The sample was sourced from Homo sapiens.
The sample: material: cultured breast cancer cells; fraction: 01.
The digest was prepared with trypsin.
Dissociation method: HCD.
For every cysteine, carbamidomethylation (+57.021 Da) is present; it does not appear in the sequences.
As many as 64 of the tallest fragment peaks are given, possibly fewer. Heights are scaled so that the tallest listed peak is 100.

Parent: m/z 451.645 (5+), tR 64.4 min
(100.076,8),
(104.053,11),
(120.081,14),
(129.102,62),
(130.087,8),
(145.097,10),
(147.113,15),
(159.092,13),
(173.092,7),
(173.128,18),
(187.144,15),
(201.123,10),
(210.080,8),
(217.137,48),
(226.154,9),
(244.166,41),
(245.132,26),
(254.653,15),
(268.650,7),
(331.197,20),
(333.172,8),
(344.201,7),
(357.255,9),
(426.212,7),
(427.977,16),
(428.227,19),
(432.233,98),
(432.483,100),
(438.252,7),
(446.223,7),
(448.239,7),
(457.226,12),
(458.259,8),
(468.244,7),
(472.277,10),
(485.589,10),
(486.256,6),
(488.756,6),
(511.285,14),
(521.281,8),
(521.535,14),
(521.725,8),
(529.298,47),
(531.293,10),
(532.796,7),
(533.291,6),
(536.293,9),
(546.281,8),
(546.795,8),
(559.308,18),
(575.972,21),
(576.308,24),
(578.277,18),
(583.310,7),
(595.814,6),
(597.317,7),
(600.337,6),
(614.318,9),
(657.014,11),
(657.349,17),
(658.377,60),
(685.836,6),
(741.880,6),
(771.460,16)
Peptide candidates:
  ATIKDIREHEWFKQDLPK (firm)
Explained intensity: 37% | Source protein: 5'-AMP-activated protein kinase catalytic subunit alpha-1 (PRKAA1, Q13131) | Location: 268-285 | Observed mass: 2253.189 Da | Residues the ladder does not order: A1-T2, I6-H9, F12-K13, D15-L16
Assigned peaks: y1-H2O at 129.10, b5 at 529.30, y2 at 244.17, y13 3+ 13C at 576.31, y13 3+ at 575.97, y15 3+ 13C at 657.35, y1 at 147.11, imm. F at 120.08, b5-H2O at 511.29, imm. W at 159.09, y15 3+ at 657.01, y4 at 472.28, a2 at 145.10, y8 2+ at 531.29, y2-H2O at 226.15, internal IREH at 536.29, y14 3+ at 614.32, internal TIKD at 458.26, y1-NH3 at 130.09, b9 2+ at 532.80, y5-NH3 at 583.31, precursor-NH3 5+ at 448.24, b2 at 173.09, b10 2+ at 597.32, y7 2+ at 438.25, y5 at 600.34, y9 2+ at 595.81